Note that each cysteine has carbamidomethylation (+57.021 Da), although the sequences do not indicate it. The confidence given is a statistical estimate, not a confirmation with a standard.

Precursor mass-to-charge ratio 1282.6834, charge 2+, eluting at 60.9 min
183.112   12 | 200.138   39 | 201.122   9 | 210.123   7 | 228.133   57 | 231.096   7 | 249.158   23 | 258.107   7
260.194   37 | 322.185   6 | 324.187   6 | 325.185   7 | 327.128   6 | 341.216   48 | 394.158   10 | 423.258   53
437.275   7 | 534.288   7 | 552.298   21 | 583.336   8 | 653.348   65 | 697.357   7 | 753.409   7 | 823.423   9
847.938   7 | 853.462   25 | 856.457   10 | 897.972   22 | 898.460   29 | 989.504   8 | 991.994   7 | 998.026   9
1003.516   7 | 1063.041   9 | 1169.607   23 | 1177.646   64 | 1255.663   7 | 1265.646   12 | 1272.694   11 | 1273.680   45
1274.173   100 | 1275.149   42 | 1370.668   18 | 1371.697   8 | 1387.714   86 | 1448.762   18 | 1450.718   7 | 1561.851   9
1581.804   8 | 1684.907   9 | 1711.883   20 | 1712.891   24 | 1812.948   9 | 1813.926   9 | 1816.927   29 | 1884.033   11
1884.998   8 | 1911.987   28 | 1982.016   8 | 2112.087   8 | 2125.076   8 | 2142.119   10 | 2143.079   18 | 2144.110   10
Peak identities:
183.112 → internal TV-H2O
200.138 → a2
201.122 → internal TV
210.123 → b2-H2O
228.133 → b2
231.096 → internal TE
258.107 → internal EQ
260.194 → y2
324.187 → b3-NH3
325.185 → internal PNI
327.128 → internal DPN
341.216 → b3
394.158 → internal TEY
423.258 → y3
437.275 → b4-NH3
534.288 → y4-H2O
552.298 → y4
583.336 → b5
653.348 → y5
823.423 → b7-NH3
847.938 → b14-NH3++
853.462 → y7
856.457 → b14++
897.972 → b15-H2O++
898.460 → b15-NH3++
998.026 → b17-H2O++
1003.516 → b8
1063.041 → b18-NH3++
1177.646 → y10
1255.663 → b10-NH3
1272.694 → b10
1273.680 → p-H2O++
1274.173 → p-NH3++
1370.668 → b11-NH3
1387.714 → b11
1448.762 → y12
1561.851 → y13
1581.804 → b13-NH3
1711.883 → b14
1712.891 → b14 iso1
1812.948 → b15
1911.987 → b16
1982.016 → y16
2125.076 → b18-NH3
2142.119 → b18
Proposed sequence: QVLLEQEYIRDPNITVTEYIK
Posterior probability: 0.99
Molecular formula: C116H186N28O37
Cleavages seen: 13 of 20
Residues the ladder does not order: Q1-V2, L4-E5, Q6-Y8, P12-I14, I20-K21

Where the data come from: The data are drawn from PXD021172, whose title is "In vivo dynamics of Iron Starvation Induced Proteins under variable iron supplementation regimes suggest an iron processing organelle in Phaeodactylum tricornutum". Sample source (organism): Phaeodactylum tricornutum. Digestion: trypsin. Mass spectrometer used: Q Exactive Plus.